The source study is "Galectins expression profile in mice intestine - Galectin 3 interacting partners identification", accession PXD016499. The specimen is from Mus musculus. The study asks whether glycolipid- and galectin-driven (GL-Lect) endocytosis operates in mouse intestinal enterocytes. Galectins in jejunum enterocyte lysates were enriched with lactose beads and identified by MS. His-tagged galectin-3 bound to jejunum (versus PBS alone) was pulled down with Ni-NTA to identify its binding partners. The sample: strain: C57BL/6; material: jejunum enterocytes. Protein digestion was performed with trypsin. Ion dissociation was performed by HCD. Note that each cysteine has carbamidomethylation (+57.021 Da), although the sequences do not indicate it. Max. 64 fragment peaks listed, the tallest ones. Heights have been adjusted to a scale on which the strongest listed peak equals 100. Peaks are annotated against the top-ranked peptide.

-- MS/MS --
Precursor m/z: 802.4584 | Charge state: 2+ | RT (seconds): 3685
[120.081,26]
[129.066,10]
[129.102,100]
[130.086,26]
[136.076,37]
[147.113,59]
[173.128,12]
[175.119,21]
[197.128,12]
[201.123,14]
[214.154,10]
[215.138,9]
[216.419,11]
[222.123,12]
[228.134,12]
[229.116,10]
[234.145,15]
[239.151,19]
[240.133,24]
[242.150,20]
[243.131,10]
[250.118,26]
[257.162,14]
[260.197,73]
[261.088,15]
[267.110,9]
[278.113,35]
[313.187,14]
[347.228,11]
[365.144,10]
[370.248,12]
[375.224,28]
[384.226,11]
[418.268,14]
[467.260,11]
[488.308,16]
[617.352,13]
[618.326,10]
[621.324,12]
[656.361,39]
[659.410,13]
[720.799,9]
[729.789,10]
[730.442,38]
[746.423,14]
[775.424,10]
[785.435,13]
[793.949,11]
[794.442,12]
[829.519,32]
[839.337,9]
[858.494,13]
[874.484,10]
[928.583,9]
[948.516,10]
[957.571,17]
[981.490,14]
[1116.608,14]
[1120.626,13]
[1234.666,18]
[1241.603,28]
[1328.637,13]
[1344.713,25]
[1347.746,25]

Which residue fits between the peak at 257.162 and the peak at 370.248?
Gap 113.086: leucine or isoleucine (L/I), residue mass 113.084.

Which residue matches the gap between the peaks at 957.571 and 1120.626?
The two peaks differ by 163.055; this matches tyrosine (Y), residue mass 163.063.

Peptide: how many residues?
Its length is 13 residues.

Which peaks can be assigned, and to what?
147.113: y1 +K, 260.197: y2 +I, 375.224: y3 +D, 488.308: y4 +I, 617.352: y5 +E, 730.442: y6 +L, 858.494: y7 +Q, 957.571: y8 +V, 1120.626: y9 +Y, 1234.666: y10 +N, 1347.746: y11 +L, 257.162: b2 +KQ, 370.248: b3 +L, 746.423: b6 +NYV, 874.484: b7 +Q, 1116.608: b9 +LE, 1344.713: b11 +ID, 129.102: y1-H2O, 130.086: y1-NH3, 239.151: b2-H2O, 240.133: b2-NH3, 467.260: b4-NH3, 793.949: precursor-NH3^2, 214.154: QL-CO internal, 228.134: LN internal, 242.150: QL internal, 250.118: NY-CO internal, 278.113: NY internal, 136.076: Imm-Y

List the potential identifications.
KQLNYVQLEIDIK, very high, 99%
Likely also present: QQNSHGGFSSTQDTVVALQALSK (3+, m/z 801.74): 234.145: y2, 347.228: y3, 418.268: y4, 659.410: y6, 829.519: y8, 928.583: y9